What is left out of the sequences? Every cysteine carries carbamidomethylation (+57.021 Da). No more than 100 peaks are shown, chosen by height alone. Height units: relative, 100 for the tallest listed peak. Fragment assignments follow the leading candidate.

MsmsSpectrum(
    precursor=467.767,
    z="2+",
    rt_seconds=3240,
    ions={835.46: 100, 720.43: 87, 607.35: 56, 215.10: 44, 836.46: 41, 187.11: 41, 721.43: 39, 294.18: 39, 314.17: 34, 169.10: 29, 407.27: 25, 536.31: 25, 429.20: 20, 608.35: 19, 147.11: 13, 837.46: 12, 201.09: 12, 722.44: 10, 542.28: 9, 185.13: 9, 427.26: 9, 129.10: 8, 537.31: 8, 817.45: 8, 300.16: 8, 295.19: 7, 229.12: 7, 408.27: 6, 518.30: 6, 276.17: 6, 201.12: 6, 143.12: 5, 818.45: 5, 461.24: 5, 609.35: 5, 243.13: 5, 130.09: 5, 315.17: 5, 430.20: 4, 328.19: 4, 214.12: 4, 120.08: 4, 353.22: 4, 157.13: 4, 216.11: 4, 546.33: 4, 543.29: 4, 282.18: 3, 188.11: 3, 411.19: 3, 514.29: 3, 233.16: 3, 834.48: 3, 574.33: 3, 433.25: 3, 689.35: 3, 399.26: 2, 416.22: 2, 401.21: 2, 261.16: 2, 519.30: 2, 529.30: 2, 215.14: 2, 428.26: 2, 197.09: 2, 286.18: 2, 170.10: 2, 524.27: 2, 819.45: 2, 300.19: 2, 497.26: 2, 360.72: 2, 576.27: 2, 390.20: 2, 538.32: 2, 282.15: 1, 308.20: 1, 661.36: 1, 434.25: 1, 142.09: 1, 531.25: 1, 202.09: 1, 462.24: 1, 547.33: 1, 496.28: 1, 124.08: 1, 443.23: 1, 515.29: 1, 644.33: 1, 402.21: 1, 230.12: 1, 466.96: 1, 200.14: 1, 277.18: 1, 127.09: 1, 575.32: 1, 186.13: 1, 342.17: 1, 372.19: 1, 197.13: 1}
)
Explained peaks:
y7	835.46
y6	720.43
y5	607.35
b2	215.10
y7 iso1	836.46
a2	187.11
y6 iso1	721.43
y2	294.18
int(LAE)	314.17
y3	407.27
y4	536.31
int(N[Deamidated]LAE)	429.20
y5 iso1	608.35
y1	147.11
y7 iso2	837.46
int(AE)	201.09
y6 iso2	722.44
int(LA)	185.13
int(LAEL)	427.26
y1-H2O	129.10
y4 iso1	537.31
y7-H2O	817.45
int(N[Deamidated]LA)	300.16
y2 iso1	295.19
int(N[Deamidated]L)	229.12
y3 iso1	408.27
y4-H2O	518.30
y2-H2O	276.17
int(N[Deamidated]L-CO)	201.12
y7-H2O iso1	818.45
int(AELF)	461.24
y5 iso2	609.35
int(EL)	243.13
y1-NH3	130.09
int(LAE) iso1	315.17
int(N[Deamidated]LAE) iso1	430.20
b3	328.19
imm F	120.08
int(LA-CO)	157.13
b2 iso1	216.11
a2 iso1	188.11
int(LF-CO)	233.16
int(LF)	261.16
y4-H2O iso1	519.30
int(EL-CO)	215.14
int(LAEL) iso1	428.26
b2-H2O	197.09
y7-H2O iso2	819.45
a3	300.19
y6 2+	360.72
int(ELF)	390.20
y4 iso2	538.32
int(AE) iso1	202.09
int(AELF) iso1	462.24
int(N[Deamidated]L) iso1	230.12
y2-H2O iso1	277.18
int(LA) iso1	186.13
int(ELF-H2O)	372.19
Sequence: VN[Deamidated]LAELFK [99%]
PTMs: deamidation on N2 | Calculated mass: 933.5171 Da | Bond coverage: 7 of 7 | From protein: Peroxiredoxin-5, mitochondrial (PRDX5, P30044) | Residues: 76-83 | Neutral mass: 933.519 Da

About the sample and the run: Sample organism: Homo sapiens. Enzyme: trypsin. Ion dissociation was performed by HCD.